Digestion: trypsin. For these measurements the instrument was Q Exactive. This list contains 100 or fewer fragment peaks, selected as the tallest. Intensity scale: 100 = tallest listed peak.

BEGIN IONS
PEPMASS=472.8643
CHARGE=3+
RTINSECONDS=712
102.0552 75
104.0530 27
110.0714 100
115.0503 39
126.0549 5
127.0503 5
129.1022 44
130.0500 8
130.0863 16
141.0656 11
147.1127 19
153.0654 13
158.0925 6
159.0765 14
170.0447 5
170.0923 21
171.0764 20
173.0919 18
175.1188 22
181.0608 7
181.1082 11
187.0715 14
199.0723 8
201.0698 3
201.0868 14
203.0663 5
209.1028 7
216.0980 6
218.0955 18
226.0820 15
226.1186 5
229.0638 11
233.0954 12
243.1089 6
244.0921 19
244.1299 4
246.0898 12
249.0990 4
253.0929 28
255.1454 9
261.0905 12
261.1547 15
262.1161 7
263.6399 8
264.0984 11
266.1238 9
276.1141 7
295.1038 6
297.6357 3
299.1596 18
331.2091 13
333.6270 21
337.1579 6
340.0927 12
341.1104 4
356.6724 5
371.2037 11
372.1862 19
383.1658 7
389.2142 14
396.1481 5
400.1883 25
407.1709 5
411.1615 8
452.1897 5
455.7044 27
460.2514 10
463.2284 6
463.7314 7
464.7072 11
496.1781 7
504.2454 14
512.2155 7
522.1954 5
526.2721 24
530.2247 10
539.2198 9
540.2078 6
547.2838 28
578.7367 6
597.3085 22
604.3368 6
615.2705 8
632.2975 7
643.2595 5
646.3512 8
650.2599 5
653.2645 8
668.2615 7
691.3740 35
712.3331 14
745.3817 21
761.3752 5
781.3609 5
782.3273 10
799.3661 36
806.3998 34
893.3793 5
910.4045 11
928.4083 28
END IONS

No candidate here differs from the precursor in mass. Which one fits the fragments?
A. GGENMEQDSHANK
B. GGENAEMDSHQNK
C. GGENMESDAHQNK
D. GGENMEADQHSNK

It's C: GGENMESDAHQNK. How many b and y ions does each candidate match? 9 for A, 8 for B, 16 for C and 9 for D.

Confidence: 99%
Peak annotations:
mz,ion
102.0552,E immonium
104.0530,M immonium
110.0714,H immonium
115.0503,b2
129.1022,y1-H2O
130.0863,y1-NH3
147.1127,y1
159.0765,internal GE-CO
181.1082,internal AH-CO
187.0715,internal GE
203.0663,internal SD
209.1028,internal AH
216.0980,a3
218.0955,internal NM-CO
226.0820,b3-H2O
233.0954,internal ME-CO
243.1089,internal QN
244.0921,b3
244.1299,y2-NH3
246.0898,internal NM
261.0905,internal ME
261.1547,y2
263.6399,y4 2+
266.1238,internal HQ
299.1596,y5 2+
341.1104,b4-NH3
356.6724,y6 2+
371.2037,y3-H2O
372.1862,y3-NH3
389.2142,y3
400.1883,y7 2+
411.1615,internal SDAH
452.1897,internal DAHQ
455.7044,y8-H2O 2+
464.7072,y8 2+
526.2721,y4
530.2247,y9 2+
578.7367,y10-NH3 2+
597.3085,y5
643.2595,y11-NH3 2+
712.3331,y6
781.3609,y7-H2O
799.3661,y7
910.4045,y8-H2O
928.4083,y8